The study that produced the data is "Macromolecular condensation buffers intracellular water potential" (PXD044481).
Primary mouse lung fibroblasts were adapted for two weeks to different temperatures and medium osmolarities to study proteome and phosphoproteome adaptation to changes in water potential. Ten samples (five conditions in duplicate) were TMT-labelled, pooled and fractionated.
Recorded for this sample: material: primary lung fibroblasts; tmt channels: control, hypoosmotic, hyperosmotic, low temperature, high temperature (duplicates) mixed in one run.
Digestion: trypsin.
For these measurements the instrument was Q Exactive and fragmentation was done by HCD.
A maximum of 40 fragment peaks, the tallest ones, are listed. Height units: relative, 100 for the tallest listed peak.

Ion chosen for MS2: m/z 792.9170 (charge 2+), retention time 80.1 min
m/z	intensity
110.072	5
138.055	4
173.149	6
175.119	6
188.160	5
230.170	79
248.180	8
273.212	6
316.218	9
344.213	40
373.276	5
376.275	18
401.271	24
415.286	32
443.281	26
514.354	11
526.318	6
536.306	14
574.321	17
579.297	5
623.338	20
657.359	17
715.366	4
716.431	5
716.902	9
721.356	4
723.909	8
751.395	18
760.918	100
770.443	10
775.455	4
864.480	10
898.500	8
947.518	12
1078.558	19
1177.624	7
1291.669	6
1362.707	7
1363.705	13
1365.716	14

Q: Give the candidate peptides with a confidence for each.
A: [+229.1629]-NVMM[+15.9949]IQSC[+57.0215]K[+229.1629]
ID confidence: 98%

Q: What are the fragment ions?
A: intact tag 230.17, a1 316.22, b1 344.21, y1 376.28, a2 415.29, b2 443.28, y2 536.31, b3 574.32, y3 623.34, b4-CH4SO 657.36, b4 721.36, y4 751.40, precursor-CH4SO++ 760.92, b5-CH4SO 770.44, y5 864.48, b6-CH4SO 898.50, y6-CH4SO 947.52, y7-CH4SO 1078.56, y8-CH4SO 1177.62

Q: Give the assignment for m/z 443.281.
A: That peak, m/z 443.281, is b2: the first 2 residues (NV), charge 1+.